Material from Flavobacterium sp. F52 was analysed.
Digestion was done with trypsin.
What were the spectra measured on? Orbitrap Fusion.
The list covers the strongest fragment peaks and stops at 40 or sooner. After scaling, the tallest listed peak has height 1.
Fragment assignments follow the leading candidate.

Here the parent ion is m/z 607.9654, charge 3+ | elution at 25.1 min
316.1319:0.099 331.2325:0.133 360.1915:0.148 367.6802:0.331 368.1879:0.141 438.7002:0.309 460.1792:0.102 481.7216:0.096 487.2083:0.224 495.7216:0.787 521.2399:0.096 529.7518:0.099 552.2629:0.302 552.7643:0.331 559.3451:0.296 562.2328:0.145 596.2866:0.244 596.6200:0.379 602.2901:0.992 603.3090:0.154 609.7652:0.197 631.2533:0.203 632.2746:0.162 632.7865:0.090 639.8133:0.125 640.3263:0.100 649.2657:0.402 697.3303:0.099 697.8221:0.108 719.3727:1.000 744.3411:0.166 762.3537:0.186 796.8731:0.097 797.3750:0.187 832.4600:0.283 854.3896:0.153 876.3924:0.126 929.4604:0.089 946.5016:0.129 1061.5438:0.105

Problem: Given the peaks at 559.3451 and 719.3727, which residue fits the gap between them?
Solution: Between the peaks lies a gap of 160.0276, matching cysteine (C) with carbamidomethylation, for which the residue mass is 160.0306.

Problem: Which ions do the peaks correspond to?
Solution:
m/z 331.23: y3
m/z 559.35: y5
m/z 719.37: y6
m/z 360.19: y6(2+)
m/z 832.46: y7
m/z 946.50: y8
m/z 562.23: b5
m/z 649.27: b6
m/z 762.35: b7
m/z 876.39: b8
m/z 438.70: b8(2+)
m/z 495.72: b9(2+)
m/z 552.26: b10(2+)
m/z 632.27: b11(2+)
m/z 487.21: b4-18
m/z 631.25: b6-18
m/z 316.13: b6-18(2+)
m/z 744.34: b7-18
m/z 602.29: parent-17(3+)
m/z 552.76: b10(2+) M+1

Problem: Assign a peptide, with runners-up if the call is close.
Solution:
* HTHEGSINNLC[+57.0215]LDAIK	confident, 99%

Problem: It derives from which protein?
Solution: Argininosuccinate lyase (argH, A0AAC9D488, Flavobacterium anhuiense), residues 404 to 419.

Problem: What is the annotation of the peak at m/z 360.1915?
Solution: m/z 360.1915 is labelled y6(2+), which refers to the last 6 residues (CLDAIK), charge 2+.

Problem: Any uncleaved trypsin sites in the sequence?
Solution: No, none.

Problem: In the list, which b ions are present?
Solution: b5, b6, b7, b8, b9, b10 and b11.